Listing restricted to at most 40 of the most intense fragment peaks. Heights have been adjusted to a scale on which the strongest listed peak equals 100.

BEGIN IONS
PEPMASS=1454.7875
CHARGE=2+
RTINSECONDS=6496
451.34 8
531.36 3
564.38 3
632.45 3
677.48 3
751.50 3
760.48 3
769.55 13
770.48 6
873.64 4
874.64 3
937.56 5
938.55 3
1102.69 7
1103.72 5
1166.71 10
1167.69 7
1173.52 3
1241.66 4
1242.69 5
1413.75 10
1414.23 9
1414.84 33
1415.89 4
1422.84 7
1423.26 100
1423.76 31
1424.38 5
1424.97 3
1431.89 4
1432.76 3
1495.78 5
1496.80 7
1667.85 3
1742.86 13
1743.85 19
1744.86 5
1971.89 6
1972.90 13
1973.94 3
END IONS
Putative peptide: [TMTpro]-IITHPNFNGN[Deamidated]TLDNDIM[Oxidation]LIK[TMTpro] (0.65); alternatively [TMTpro]-IITHPNFN[Deamidated]GNTLDNDIM[Oxidation]LIK[TMTpro] (0.25)
The peaks do not settle the modification site.
Peak identities for the leading candidate: 769.55 [b4+]; 1742.86 [b13+]; 1413.75 [b10+]; 1166.71 [y7+]; 451.34 [y1+]; 1167.69 [y7+ M+1]; 1496.80 [b11-H2O+]; 1971.89 [b15+]; 770.48 [b4+ M+1]; 1495.78 [y10+]; 937.56 [y5+]; 1241.66 [b8+]; 564.38 [y2+]; 1667.85 [y12+]; 531.36 [b2+]; 677.48 [y3+]; 632.45 [b3+]; 751.50 [b4-H2O+]; 938.55 [y5+ M+1]

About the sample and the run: Organism of origin: Homo sapiens. Recorded for this sample: strain: Ramos; material: cells; extract: streptavidin enrichment of probe-labelled proteins (protein-directed ABPP); method: TMT multiplex, MS3, Orbitrap; multiplexed conditions: DMSO or competitors FWG-1A, FWG-1B, FWG-2A, FWG-2B (50 µM, 3 h) followed by alkyne probes FWG-3A, FWG-3B, FWG-4A, FWG-4B (10 µM, 1 h); fraction: 08. Digested with trypsin. The spectra were recorded with CID fragmentation. Low-resolution MS/MS; allow 0.5 m/z on fragment masses.